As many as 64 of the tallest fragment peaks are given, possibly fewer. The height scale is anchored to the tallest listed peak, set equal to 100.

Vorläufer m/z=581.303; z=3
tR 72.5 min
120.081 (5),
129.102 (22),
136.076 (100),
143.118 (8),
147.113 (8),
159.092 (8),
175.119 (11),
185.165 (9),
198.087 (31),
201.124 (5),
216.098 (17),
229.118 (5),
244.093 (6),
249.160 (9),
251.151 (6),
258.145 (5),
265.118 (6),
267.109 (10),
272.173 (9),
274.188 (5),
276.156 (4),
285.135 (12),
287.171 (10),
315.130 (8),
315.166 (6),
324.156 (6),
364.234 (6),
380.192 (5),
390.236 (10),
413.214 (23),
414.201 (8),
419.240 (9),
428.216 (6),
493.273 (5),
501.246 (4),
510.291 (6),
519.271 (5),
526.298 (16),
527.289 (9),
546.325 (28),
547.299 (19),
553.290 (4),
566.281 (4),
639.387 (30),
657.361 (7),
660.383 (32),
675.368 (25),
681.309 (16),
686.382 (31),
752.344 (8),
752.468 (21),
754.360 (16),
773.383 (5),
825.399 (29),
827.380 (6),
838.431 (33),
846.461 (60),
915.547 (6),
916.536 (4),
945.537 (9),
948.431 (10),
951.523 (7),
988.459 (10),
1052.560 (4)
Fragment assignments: 147.113 (y1), 390.236 (y4), 546.325 (y6), 675.368 (y7), 838.431 (y8), 951.523 (y9), 1052.560 (y10), 428.216 (b4), 527.289 (b5), 129.102 (y1-H2O), 657.361 (y7-H2O), 773.383 (b7-H2O), 315.130 (internal NEA), 414.201 (internal NEAV), 136.076 (immonium Y)
Potential peptides: {"INEAVYTLYEGVGSVK": "very strong"}
Modified residues: none | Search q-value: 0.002 | Source protein: 3-hydroxyacyl-CoA dehydrogenase (Pden_2552, A1B545) | Organism: Paracoccus denitrificans

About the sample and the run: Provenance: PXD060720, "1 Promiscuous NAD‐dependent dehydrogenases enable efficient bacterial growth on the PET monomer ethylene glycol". The origin of the sample is Paracoccus denitrificans SD1. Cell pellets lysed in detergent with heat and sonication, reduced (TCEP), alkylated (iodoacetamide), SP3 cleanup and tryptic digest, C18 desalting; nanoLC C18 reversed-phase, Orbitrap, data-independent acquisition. Recorded for this sample: material: cells. Digestion: trypsin. Acquired on Orbitrap Exploris 480 with HCD.